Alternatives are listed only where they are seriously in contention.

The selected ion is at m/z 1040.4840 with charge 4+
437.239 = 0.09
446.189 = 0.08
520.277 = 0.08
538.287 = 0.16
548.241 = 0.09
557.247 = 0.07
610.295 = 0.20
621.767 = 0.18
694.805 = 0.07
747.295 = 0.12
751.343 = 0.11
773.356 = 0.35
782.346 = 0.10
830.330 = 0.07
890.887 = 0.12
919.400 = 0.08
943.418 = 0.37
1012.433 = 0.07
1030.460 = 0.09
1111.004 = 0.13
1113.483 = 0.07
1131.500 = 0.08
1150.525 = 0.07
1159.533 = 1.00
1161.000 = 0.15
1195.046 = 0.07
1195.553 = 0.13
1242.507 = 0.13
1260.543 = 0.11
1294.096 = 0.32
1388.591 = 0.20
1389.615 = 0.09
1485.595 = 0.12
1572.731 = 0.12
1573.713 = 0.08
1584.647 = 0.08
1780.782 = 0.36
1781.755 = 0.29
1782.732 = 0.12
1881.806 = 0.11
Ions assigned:
- 610.30: y5
- 782.35: y7 +GD
- 919.40: y8 +H
- 1242.51: y10 +C[+57.0215]Y
- 1485.60: y12 +QD
- 1584.65: y13 +V
- 1780.78: y15 +PV
- 890.89: y15^2
- 1881.81: y16 +T
- 1111.00: y19^2 +PEL
- 1159.53: y20^2 +P
- 773.36: y20^3
- 1195.05: y21^2 +A
- 1294.10: y23^2 +PT
- 747.30: b7
- 943.42: b9 +PV
- 1030.46: b10 +S
- 1131.50: b11 +T
- 1260.54: b12 +E
- 1388.59: b13 +Q
- 1572.73: b15 +LA
- 1150.53: y20-H2O^2
- 1012.43: b10-H2O
- 1113.48: b11-H2O
- 437.24: int(PPEL)
- 446.19: int(STEQ)
- 538.29: int(PPELT)
- 1195.55: y21^2 isotope
Proposed peptide: IPSC[+57.0215]DSSPVSTEQLAPTAPPELTPVVQDC[+57.0215]YHGDGQSYR
Assignment confidence: 0.85
Next best: something else 0.15
Mods: carbamidomethylation on C4 and carbamidomethylation on C29 | Elemental formula: C177H272N48O64S2 | Intensity explained: 78% | Backbone bonds with an ion: 18 of 37 | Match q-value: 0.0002 | Protein's organism: Homo sapiens | Precursor neutral mass: 4157.907 Da

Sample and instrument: Sample: Homo sapiens. Human aortic valve leaflets from heart transplant donors (controls) and from patients with calcific aortic valve disease, the latter split into noncalcified and calcified regions, were profiled by extracellular matrix proteomics to study hyalectan remodelling. This dataset holds the guanidine hydrochloride (core matrisome) extracts. Sample details: material: aortic valve leaflet; extract: 4 M guanidine hydrochloride extract (core matrisome), deglycosylated. Proteolysis was carried out with trypsin. Instrument and fragmentation method: Q Exactive HF, HCD.